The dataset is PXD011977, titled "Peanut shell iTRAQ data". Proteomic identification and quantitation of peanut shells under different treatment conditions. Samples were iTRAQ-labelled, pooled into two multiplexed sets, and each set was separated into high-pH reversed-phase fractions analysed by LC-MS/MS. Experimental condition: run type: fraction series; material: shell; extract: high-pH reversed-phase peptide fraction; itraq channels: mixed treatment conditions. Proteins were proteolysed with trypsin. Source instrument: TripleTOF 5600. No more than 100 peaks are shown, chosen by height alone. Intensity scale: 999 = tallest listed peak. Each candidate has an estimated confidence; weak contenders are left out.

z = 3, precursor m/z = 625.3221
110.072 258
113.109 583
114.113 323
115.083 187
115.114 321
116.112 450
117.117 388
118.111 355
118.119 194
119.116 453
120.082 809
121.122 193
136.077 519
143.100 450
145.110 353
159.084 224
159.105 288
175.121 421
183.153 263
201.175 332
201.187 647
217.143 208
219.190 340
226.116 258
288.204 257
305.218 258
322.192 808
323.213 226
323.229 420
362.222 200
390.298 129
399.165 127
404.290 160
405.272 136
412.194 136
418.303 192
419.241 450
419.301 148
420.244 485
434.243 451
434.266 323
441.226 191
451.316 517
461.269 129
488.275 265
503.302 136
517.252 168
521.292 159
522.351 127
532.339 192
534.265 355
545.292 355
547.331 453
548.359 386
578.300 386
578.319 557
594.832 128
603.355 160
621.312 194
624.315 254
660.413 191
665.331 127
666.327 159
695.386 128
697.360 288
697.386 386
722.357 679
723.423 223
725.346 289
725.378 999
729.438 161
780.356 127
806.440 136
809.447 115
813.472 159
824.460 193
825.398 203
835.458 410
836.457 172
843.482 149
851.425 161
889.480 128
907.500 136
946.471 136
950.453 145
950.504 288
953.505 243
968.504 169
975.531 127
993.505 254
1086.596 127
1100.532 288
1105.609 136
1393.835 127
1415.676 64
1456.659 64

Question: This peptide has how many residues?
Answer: Its length is 15 residues.

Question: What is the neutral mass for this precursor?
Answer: Multiplying (m/z − 1.00728) by 3 gives a neutral mass of 1872.944 Da.

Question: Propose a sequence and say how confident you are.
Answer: [iTRAQ8plex]-DTGFVGSALTSN[Deamidated]MIR
Assignment confidence: almost certain, 98%
Other candidates: n/a

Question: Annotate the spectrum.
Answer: {"725.378": "b4", "722.357": "y6", "113.109": "tag reporter", "420.244": "b1", "119.116": "tag reporter", "116.112": "tag reporter", "419.241": "y3", "175.121": "y1", "117.117": "tag reporter", "578.300": "b3", "697.386": "a4", "118.111": "tag reporter", "534.265": "y4", "114.113": "tag reporter", "115.114": "tag reporter", "950.504": "b7-H2O", "288.204": "y2", "993.505": "y9", "118.119": "tag reporter", "621.312": "y5", "121.122": "tag reporter", "824.460": "b5", "968.504": "b7", "517.252": "y4-NH3", "521.292": "b2", "806.440": "b5-H2O"}

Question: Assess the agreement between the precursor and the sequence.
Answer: Calculated m/z 625.3259 implies an error of -6.0 ppm.

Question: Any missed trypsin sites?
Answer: Missed cleavages: none.